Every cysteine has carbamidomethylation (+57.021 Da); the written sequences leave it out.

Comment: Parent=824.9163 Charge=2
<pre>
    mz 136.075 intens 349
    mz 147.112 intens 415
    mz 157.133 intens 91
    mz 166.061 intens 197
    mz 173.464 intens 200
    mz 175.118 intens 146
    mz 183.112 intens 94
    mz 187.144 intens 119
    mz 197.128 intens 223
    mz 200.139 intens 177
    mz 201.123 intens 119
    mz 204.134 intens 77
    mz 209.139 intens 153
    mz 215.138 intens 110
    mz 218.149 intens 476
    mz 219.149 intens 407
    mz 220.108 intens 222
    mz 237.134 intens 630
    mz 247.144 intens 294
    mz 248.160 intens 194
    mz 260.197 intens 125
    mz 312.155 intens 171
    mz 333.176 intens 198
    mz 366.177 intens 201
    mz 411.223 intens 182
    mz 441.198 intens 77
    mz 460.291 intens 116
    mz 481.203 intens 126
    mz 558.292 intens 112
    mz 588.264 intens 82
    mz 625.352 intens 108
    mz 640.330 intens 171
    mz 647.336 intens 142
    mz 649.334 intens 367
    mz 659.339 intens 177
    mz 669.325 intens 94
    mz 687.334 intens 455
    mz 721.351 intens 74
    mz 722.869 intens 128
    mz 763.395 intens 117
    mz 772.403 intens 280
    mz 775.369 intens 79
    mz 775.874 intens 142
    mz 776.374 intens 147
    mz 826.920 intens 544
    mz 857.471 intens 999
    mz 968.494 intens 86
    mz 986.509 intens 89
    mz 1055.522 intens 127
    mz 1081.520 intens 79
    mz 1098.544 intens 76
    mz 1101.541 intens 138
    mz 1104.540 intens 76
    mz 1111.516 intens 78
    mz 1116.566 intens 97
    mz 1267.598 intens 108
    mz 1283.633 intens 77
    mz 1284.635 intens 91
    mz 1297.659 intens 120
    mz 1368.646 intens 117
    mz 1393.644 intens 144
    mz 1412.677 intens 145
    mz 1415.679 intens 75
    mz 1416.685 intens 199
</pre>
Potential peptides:
* VHEDISDIDTLYTK - good
Precursor mass error: +11.4 ppm | Share of listed intensity explained: 27% | Cleavages seen: 10 of 13 | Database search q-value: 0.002 | Observed mass: 1647.818 Da | Order not shown by the fragments: D7-D9, T10-L11
Fragment matches:
<pre>
    mz 136.075 intens 349 <immonium Y>
    mz 147.112 intens 415 <y1+>
    mz 157.133 intens 91 <?>
    mz 166.061 intens 197 <?>
    mz 173.464 intens 200 <?>
    mz 175.118 intens 146 <?>
    mz 183.112 intens 94 <?>
    mz 187.144 intens 119 <?>
    mz 197.128 intens 223 <?>
    mz 200.139 intens 177 <?>
    mz 201.123 intens 119 <?>
    mz 204.134 intens 77 <?>
    mz 209.139 intens 153 <a2+>
    mz 215.138 intens 110 <?>
    mz 218.149 intens 476 <?>
    mz 219.149 intens 407 <?>
    mz 220.108 intens 222 <?>
    mz 237.134 intens 630 <b2+>
    mz 247.144 intens 294 <?>
    mz 248.160 intens 194 <y2+>
    mz 260.197 intens 125 <?>
    mz 312.155 intens 171 <?>
    mz 333.176 intens 198 <?>
    mz 366.177 intens 201 <b3+>
    mz 411.223 intens 182 <y3+>
    mz 441.198 intens 77 <?>
    mz 460.291 intens 116 <?>
    mz 481.203 intens 126 <b4+>
    mz 558.292 intens 112 <?>
    mz 588.264 intens 82 <?>
    mz 625.352 intens 108 <y5+>
    mz 640.330 intens 171 <?>
    mz 647.336 intens 142 <?>
    mz 649.334 intens 367 <?>
    mz 659.339 intens 177 <?>
    mz 669.325 intens 94 <?>
    mz 687.334 intens 455 <?>
    mz 721.351 intens 74 <?>
    mz 722.869 intens 128 <?>
    mz 763.395 intens 117 <?>
    mz 772.403 intens 280 <?>
    mz 775.369 intens 79 <y13++>
    mz 775.874 intens 142 <y13++ M+1>
    mz 776.374 intens 147 <y13++ M+2>
    mz 826.920 intens 544 <?>
    mz 857.471 intens 999 <?>
    mz 968.494 intens 86 <y8+>
    mz 986.509 intens 89 <?>
    mz 1055.522 intens 127 <y9+>
    mz 1081.520 intens 79 <?>
    mz 1098.544 intens 76 <?>
    mz 1101.541 intens 138 <?>
    mz 1104.540 intens 76 <?>
    mz 1111.516 intens 78 <?>
    mz 1116.566 intens 97 <?>
    mz 1267.598 intens 108 <?>
    mz 1283.633 intens 77 <y11+>
    mz 1284.635 intens 91 <y11+ M+1>
    mz 1297.659 intens 120 <?>
    mz 1368.646 intens 117 <?>
    mz 1393.644 intens 144 <?>
    mz 1412.677 intens 145 <y12+>
    mz 1415.679 intens 75 <?>
    mz 1416.685 intens 199 <?>
</pre>

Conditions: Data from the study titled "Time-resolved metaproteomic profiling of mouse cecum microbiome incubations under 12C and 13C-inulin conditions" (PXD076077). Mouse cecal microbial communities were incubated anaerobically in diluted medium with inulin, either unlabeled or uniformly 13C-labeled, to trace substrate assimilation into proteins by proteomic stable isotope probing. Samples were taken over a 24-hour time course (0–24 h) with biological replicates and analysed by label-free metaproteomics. The proteins had been digested by trypsin. Fragmentation: HCD; instrument: Orbitrap Fusion.